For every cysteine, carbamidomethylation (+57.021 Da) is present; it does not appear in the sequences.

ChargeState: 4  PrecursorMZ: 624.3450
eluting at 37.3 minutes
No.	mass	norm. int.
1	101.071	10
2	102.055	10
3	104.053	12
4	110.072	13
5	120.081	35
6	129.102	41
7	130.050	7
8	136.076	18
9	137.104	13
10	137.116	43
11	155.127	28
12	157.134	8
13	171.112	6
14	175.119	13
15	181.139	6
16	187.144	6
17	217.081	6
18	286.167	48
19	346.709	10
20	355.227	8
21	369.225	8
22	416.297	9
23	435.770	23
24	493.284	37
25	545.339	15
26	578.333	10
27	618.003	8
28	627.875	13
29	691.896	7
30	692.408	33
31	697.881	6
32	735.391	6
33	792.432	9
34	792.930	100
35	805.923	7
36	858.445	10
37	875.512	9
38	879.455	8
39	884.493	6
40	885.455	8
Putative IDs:
* RHKTTIFTDAKESSTVFELKR, probability 0.90
PTMs: none
Theoretical neutral mass: 2493.3340 Da
Mass error: +6.8 ppm
Explained intensity: 30%
Cleavages seen: 8 of 20
Stretches of unproven order: R1-I6, A10-V16, L19-K20
Assignments: 102.06 [imm. E], 110.07 [imm. H], 120.08 [imm. F], 175.12 [y1], 346.71 [y5++], 369.23 [b6++], 416.30 [y3], 493.28 [b8++], 545.34 [y4], 692.41 [y5], 697.88 [y12++], 805.92 [y14++], 879.46 [y15++]

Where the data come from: The sample analysed here came from Homo sapiens. The proteins underwent trypsin digestion. Dissociation method: HCD.